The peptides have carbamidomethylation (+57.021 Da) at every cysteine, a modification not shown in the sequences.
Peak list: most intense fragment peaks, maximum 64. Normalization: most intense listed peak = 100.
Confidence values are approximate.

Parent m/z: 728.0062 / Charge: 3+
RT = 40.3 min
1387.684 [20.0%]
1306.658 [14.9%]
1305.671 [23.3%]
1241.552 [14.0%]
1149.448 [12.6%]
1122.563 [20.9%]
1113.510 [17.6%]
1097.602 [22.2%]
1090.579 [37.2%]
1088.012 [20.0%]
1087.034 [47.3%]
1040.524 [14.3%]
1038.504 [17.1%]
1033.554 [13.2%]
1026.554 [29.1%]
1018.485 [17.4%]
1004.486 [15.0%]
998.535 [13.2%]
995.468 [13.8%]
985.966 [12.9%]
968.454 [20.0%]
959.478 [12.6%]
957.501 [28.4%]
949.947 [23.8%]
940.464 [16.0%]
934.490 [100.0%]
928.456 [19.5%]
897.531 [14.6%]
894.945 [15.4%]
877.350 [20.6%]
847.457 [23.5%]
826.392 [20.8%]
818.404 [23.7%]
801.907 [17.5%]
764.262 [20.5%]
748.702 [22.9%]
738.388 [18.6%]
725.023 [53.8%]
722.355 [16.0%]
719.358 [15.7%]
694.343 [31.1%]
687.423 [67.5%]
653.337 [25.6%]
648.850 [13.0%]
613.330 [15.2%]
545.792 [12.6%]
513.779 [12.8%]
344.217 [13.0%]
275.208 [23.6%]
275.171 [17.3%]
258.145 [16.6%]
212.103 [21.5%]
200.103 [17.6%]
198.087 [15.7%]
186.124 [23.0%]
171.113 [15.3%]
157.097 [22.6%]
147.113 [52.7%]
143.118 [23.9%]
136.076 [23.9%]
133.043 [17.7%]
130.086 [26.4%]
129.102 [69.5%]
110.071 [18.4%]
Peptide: NPDGYCGLGGTGVSCPMAIKK (prob. 99%)
PTMs: only the fixed ones
Calculated monoisotopic mass: 2181.0017 Da
Matched intensity: 47%
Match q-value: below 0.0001
Taxon: Mus musculus
Observed mass: 2180.997 Da
Ions assigned: y1-H2O at 129.102; y1-NH3 at 130.086; imm(C(cam)) at 133.043; imm(Y) at 136.076; y1 at 147.113; b2 at 212.103; internal-TGV at 258.145; y2 at 275.208; y6 2+ at 344.217; y10 2+ at 545.792; y13 2+ at 653.337; y6 at 687.423; y15 2+ at 738.388; b7 at 764.262; y16 2+ at 818.404; y7 at 847.457; b8 at 877.350; y18 2+ at 928.456; y8 at 934.490; y19 2+ at 985.966; y9 at 1033.554; y10 at 1090.579; b12 at 1149.448; y13 at 1305.671

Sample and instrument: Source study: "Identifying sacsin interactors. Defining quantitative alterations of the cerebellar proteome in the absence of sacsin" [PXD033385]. Species in the dataset: Homo sapiens and Mus musculus. Conditions of this sample: strain: C57BL/6; material: cerebellum; genotype: wild type; extract: whole tissue lysate (8 M urea); method: Orbitrap Exploris 480. Protease for the digest: trypsin. These are HCD spectra.